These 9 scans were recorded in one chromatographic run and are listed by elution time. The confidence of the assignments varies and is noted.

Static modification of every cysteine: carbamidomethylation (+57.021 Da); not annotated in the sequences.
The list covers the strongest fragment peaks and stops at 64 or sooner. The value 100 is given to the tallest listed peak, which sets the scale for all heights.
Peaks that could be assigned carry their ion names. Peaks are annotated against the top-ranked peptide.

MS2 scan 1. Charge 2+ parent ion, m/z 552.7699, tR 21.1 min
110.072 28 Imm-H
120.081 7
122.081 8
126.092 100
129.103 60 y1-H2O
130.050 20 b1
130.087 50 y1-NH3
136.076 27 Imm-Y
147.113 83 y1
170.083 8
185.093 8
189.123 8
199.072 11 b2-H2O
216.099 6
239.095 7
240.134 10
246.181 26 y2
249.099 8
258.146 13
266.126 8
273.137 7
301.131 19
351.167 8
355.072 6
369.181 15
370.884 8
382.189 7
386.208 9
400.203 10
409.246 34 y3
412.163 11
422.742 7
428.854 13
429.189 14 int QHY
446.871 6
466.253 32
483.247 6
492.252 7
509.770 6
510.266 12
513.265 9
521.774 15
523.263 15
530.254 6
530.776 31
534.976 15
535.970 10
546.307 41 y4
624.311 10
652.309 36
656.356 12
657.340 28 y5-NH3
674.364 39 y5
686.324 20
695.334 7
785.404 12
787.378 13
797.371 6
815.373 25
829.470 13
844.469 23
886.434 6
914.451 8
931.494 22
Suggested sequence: (+42.01)-SSK(+86.00)QHYVK, 95%
Chemical formula: C48H73N13O17
Cleavages seen: 6 of 7
Species: Mus musculus
Residues the ladder does not order: S2-K3

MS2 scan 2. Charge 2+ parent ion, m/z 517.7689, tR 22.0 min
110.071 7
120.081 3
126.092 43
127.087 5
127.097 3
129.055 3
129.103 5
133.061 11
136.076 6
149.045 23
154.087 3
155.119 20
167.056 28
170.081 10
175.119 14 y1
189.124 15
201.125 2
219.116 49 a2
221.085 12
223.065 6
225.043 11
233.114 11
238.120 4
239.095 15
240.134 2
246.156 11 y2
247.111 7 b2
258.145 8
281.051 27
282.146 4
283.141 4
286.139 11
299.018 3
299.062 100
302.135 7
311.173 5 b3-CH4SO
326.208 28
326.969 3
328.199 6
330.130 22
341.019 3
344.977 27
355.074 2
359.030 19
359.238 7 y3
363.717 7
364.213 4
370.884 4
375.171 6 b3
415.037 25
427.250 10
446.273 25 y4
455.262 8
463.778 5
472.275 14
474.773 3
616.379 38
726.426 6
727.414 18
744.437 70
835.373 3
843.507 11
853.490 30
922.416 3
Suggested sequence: M(+15.99)VQK(+86.00)SLAR, 90%
Chemical formula: C42H75N13O15S
Cleavages seen: 6 of 7
Species: Mus musculus
Residues the ladder does not order: M1-V2

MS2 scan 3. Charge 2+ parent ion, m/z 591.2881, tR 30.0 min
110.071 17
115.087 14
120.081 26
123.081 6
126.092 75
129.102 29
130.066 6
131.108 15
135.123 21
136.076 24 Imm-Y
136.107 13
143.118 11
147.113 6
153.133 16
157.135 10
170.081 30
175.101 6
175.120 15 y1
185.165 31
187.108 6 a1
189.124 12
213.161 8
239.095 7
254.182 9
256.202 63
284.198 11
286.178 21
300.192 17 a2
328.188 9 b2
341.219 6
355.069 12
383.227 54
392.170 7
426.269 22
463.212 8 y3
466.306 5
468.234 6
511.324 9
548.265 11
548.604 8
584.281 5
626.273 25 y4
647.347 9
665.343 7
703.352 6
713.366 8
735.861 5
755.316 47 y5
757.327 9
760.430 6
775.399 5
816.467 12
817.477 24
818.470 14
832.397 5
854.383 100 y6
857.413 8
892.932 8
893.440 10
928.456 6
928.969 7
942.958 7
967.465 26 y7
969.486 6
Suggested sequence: K(+86.00)LVEYCQR, 90%
Chemical formula: C50H80N14O17S
Cleavages seen: 6 of 7
Species: Mus musculus
Residues the ladder does not order: C6-Q7

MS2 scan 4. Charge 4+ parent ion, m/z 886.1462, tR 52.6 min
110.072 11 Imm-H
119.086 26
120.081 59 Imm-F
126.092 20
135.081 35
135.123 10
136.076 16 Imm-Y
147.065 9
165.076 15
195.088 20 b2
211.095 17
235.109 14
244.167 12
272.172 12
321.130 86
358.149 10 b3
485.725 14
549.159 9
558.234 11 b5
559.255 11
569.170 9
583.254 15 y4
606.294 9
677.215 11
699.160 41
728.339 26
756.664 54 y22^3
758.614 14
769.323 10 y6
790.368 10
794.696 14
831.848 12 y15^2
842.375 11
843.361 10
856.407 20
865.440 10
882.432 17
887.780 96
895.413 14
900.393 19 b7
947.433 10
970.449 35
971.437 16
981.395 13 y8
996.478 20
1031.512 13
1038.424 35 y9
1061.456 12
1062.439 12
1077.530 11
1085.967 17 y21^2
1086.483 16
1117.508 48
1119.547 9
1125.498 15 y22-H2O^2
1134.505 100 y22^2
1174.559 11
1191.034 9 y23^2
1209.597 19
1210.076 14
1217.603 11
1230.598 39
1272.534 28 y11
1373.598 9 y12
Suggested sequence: GHYEAK(+86.00)QGGFLPGGGSLHSAMTPHGPDADCFEK, 90%
Chemical formula: C153H221N43O51S2
Cleavages seen: 14 of 32
Species: Mus musculus
Residues the ladder does not order: G1-H2, E4-A5, K6-Q7, G8-F10, G13-H18, S19-M21, P23-H24, P26-D27, A28-D29, C30-K33

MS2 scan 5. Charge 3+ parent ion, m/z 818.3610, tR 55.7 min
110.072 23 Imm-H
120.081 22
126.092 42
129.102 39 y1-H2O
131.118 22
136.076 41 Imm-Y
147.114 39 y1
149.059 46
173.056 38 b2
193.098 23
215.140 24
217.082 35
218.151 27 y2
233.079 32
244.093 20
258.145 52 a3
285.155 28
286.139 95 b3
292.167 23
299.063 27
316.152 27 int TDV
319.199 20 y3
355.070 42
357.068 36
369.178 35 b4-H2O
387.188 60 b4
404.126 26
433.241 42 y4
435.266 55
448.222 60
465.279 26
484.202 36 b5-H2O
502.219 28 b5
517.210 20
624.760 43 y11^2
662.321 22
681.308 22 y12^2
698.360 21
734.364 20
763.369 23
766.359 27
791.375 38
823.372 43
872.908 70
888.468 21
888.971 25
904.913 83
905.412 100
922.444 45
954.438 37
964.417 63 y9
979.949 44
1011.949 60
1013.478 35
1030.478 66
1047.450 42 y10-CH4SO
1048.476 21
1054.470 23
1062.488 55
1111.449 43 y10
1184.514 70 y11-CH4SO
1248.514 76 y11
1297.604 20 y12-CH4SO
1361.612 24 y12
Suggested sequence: DGLTDVYNK(+86.00)IHM(+15.99)GNCAENTAK, 99%
Chemical formula: C100H157N29O39S2
Cleavages seen: 12 of 20
Species: Mus musculus
Residues the ladder does not order: D1-G2, V6-K9, G13-E17

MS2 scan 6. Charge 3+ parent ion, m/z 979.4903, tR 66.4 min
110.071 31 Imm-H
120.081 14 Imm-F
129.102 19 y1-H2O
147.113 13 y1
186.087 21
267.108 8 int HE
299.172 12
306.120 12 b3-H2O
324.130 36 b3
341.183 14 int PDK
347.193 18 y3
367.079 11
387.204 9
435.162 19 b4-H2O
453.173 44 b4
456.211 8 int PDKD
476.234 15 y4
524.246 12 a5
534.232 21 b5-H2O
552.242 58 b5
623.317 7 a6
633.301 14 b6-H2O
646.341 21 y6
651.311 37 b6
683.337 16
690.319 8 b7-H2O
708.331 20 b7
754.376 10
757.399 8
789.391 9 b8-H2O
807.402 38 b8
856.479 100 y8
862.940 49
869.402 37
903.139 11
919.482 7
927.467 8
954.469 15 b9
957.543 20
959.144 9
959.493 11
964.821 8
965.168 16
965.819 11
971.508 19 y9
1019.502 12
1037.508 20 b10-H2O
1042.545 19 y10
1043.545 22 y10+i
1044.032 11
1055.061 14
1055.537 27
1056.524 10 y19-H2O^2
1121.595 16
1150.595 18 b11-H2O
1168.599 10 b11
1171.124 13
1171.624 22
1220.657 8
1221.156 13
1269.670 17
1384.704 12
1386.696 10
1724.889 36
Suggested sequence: EGHEVVGVFTIPDKDGK(+86.00)ADPLGLEAEK, 60%; alternatively EGHEVVGVFTIPDK(+86.00)DGKADPLGLEAEK, 40%
The fragments leave the site open.
Species: Mus musculus

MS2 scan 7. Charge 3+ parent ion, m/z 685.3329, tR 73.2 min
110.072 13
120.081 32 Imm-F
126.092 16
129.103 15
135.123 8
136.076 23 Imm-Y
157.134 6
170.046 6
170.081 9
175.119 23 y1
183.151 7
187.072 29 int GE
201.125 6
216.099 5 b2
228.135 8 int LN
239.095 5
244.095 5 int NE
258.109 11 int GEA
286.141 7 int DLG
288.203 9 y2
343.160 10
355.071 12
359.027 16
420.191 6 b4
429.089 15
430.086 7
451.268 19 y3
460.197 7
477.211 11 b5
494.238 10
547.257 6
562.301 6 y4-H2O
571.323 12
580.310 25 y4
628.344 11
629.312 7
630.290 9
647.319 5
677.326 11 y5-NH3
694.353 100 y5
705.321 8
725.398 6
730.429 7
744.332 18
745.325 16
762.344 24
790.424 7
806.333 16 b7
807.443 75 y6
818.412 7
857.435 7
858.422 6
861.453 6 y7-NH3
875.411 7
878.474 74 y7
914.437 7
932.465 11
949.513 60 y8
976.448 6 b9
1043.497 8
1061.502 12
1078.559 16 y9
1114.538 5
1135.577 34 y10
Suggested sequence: QSGFGK(+86.00)DLGEAALNEYLR, 99%
Chemical formula: C89H136N24O32
Cleavages seen: 14 of 17
Species: Mus musculus
Residues the ladder does not order: Q1-S2, G3-F4, K6-D7

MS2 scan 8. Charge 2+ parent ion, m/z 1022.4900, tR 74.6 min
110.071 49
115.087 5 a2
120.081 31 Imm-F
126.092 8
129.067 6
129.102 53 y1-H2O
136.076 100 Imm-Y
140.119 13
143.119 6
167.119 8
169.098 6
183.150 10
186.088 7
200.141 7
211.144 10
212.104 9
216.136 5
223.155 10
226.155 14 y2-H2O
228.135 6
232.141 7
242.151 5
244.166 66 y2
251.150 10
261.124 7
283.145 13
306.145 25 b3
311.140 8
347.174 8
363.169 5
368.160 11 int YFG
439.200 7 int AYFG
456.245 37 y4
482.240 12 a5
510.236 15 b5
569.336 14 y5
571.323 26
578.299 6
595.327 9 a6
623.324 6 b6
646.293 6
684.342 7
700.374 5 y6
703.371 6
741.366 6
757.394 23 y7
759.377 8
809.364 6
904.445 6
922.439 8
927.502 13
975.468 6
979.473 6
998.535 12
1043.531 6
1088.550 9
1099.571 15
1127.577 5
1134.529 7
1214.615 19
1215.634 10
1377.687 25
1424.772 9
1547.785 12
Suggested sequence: AAYFGIYDTAK(+86.00)GMLPDPK, 90%
Chemical formula: C94H138N20O29S
Cleavages seen: 8 of 17
Species: Mus musculus
Residues the ladder does not order: A1-Y3, F4-G5, Y7-K11, P15-D16, P17-K18

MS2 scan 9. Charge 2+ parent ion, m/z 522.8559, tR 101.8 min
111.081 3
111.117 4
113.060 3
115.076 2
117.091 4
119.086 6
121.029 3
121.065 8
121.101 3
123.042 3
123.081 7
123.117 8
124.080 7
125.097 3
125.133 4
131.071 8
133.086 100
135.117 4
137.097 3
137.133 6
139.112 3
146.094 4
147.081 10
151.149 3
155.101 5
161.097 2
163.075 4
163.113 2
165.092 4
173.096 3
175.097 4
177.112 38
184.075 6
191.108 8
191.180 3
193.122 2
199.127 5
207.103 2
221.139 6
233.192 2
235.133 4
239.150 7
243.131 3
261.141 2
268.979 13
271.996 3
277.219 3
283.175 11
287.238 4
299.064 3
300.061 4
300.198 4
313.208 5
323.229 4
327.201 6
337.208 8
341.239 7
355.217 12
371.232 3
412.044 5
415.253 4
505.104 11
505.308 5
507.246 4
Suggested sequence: none found

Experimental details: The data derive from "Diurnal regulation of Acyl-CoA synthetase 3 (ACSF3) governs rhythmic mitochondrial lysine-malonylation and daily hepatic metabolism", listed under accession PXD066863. The sample was obtained from Mus musculus. Liver extracts in 8 M urea with inhibitors, mixed with heavy SILAC reference, reduced, alkylated, LysC/trypsin digested, HLB desalted; anti-malonyl-lysine immunoaffinity enrichment; nanoLC C18 90-min gradient on Orbitrap Exploris 480. The sample: material: liver; genotype: Acsf3 knockdown (sh-Acsf3); time: 21 hour; extract: anti-malonyl-lysine antibody enrichment; spike-in: heavy SILAC liver reference mix. The enzyme used for digestion was trypsin. Which instrument and fragmentation? Orbitrap Exploris 480 and HCD.